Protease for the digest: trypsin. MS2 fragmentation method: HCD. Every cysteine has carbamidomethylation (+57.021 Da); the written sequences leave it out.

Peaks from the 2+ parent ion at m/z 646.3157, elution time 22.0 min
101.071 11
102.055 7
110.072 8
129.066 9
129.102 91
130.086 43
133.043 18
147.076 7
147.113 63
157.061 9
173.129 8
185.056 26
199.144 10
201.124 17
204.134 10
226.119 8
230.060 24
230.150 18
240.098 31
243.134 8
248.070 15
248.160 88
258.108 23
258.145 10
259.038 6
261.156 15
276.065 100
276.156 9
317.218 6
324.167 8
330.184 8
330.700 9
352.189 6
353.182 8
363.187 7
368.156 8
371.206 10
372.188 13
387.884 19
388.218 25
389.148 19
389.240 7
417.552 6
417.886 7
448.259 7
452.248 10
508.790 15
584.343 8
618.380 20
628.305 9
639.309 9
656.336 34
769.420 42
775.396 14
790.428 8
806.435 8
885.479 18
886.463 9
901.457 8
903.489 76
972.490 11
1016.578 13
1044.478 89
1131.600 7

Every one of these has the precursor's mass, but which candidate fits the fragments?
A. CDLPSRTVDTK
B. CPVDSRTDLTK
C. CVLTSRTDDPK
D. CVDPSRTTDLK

A fits best. Matches (b and y ions) = 12 for A, 4 for B, 2 for C and 2 for D.

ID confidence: 90%
Peak assignments: 129.102 y1-H2O+, 130.086 y1-NH3+, 133.043 a1+, 147.113 y1+, 173.129 internal-TV-CO, 201.124 internal-TV, 230.150 y2-H2O+, 248.070 a2+, 248.160 y2+, 276.065 b2+, 363.187 y3+, 389.148 b3+, 452.248 y8++, 508.790 y9++, 656.336 internal-PSRTVD, 806.435 y7+, 885.479 y8-H2O+, 886.463 y8-NH3+, 903.489 y8+, 1016.578 y9+, 1044.478 b9+, 1131.600 y10+